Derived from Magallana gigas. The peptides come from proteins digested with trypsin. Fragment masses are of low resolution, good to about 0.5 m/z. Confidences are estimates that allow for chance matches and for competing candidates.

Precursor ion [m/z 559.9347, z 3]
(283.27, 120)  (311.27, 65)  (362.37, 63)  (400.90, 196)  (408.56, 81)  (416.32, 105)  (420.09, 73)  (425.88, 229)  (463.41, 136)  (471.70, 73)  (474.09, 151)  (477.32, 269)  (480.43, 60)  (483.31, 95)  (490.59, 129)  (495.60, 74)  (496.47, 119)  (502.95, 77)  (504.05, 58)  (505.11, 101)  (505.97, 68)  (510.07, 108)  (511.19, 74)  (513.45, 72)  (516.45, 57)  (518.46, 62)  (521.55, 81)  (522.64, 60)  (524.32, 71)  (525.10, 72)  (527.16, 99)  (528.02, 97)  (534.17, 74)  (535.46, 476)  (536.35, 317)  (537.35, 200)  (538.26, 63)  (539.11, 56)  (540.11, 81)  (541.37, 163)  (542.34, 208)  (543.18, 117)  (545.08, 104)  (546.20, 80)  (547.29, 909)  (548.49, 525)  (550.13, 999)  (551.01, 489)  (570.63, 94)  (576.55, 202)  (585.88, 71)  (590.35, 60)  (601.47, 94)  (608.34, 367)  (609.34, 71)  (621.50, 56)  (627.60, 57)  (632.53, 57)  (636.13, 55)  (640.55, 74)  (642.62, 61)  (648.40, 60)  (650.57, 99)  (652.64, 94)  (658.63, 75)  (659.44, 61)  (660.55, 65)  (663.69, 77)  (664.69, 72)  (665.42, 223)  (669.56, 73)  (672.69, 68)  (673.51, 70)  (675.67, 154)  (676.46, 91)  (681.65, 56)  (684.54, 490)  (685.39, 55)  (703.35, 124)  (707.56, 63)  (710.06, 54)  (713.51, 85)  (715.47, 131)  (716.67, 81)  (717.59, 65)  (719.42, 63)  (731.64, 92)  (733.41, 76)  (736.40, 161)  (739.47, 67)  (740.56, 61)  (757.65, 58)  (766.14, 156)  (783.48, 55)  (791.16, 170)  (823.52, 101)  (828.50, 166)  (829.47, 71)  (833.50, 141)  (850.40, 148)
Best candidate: FYKEFINQMDGTGK
Chance of being right: 99%
Mods: none
Chemical formula: C76H112N18O23S
Explained intensity: 18%
Precursor neutral mass: 1676.782 Da
Residues the ladder does not order: K3-F5, D10-K14
Peaks accounted for:
m/z 311.27: b2
m/z 425.88: y8++
m/z 477.32: y5
m/z 590.35: y6-H2O
m/z 601.47: b9++
m/z 608.34: y6
m/z 609.34: y6 isotope
m/z 684.54: y12++
m/z 715.47: b5
m/z 736.40: y7
m/z 766.14: y13++
m/z 828.50: b6
m/z 829.47: b6 isotope
m/z 850.40: y8